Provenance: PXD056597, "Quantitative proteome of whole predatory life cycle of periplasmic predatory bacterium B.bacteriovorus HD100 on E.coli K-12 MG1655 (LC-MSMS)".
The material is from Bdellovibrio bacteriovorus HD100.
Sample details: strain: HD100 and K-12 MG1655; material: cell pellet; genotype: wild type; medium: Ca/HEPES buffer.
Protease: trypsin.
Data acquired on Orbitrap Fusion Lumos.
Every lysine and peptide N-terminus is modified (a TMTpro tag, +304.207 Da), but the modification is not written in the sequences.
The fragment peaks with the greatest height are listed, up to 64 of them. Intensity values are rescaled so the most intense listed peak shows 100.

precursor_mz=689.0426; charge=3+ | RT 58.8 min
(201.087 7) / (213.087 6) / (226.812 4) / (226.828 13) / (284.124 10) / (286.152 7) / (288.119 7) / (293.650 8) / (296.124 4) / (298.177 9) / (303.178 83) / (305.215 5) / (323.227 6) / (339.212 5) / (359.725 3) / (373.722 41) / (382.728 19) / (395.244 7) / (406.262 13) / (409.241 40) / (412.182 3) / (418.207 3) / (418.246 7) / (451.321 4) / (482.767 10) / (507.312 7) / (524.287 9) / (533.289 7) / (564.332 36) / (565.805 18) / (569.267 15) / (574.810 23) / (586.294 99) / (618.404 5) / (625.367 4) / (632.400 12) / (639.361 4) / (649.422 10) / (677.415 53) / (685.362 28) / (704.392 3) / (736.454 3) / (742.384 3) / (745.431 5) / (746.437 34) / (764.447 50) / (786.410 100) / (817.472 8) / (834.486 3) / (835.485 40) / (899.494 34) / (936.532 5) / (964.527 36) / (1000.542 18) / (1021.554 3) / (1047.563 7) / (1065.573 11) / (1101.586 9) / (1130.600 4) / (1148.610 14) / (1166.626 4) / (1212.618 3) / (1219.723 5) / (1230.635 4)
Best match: TTGLSAETTITVPADQR
Confidence in the match: 0.99
Molecular formula: C81[13C]7H150N22[15N]2O32
Monoisotopic mass: 2064.1024 Da
Error: +1.8 ppm
Explained intensity: 74%
Backbone bonds with an ion: 14 of 16
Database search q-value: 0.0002
Source protein: Pkn protein (pkn, Q6MIK7)
Protein positions: 629-645
Order not shown by the fragments: P13-A14, Q16-R17
Assigned peaks: [(201.087, "internal AE"), (284.124, "internal PAD"), (286.152, "y2-NH3"), (288.119, "internal SAE"), (293.650, "y5^2+"), (298.177, "internal TVP"), (303.178, "y2"), (305.215, "tag ion"), (406.262, "b1"), (412.182, "internal PADQ"), (418.207, "y3"), (507.312, "b2"), (564.332, "b3"), (569.267, "y5-NH3"), (586.294, "y5"), (649.422, "a4"), (677.415, "b4"), (685.362, "y6"), (736.454, "a5"), (742.384, "y14-H2O^2+"), (746.437, "b5-H2O"), (764.447, "b5"), (786.410, "y7"), (817.472, "b6-H2O"), (835.485, "b6"), (899.494, "y8"), (936.532, "a7"), (964.527, "b7"), (1000.542, "y9"), (1047.563, "b8-H2O"), (1065.573, "b8"), (1101.586, "y10"), (1148.610, "b9-H2O"), (1166.626, "b9"), (1212.618, "y11-H2O"), (1230.635, "y11")]